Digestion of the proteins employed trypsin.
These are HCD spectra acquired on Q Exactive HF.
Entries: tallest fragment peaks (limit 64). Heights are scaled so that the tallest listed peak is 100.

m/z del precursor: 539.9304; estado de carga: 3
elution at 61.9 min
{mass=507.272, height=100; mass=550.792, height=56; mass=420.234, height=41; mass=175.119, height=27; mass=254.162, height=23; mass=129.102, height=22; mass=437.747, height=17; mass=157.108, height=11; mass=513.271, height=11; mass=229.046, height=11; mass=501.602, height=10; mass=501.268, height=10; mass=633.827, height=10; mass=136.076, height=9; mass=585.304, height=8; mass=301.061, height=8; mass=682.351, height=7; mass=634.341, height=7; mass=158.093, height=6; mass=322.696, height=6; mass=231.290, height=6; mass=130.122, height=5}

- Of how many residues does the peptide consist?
  Peptide length = 13 residues.

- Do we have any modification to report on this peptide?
  Yes - phosphorylation on S4.

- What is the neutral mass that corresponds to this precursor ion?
  Using (m/z − 1.00728) × 3, the mass is 1616.769 Da.

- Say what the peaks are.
  507.272 is prec-H3PO4+++, 550.792 is y9++, 420.234 is b4-H3PO4, 175.119 is y1, 254.162 is b2, 437.747 is y7++, 157.108 is y1-H2O, 633.827 is y11-H3PO4++, 585.304 is y10-H3PO4++, 682.351 is y12-H3PO4++, 158.093 is y1-NH3, 322.696 is y5++

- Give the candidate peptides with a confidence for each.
  RPPS(+79.97)PETEREIAR (0.99)

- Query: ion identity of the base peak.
  m/z 507.272 is labelled prec-H3PO4+++, which refers to the whole peptide after loss of phosphoric acid.

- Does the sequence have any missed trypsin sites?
  missed=1; after R9.

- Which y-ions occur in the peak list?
  y1, y5, y7 and y9.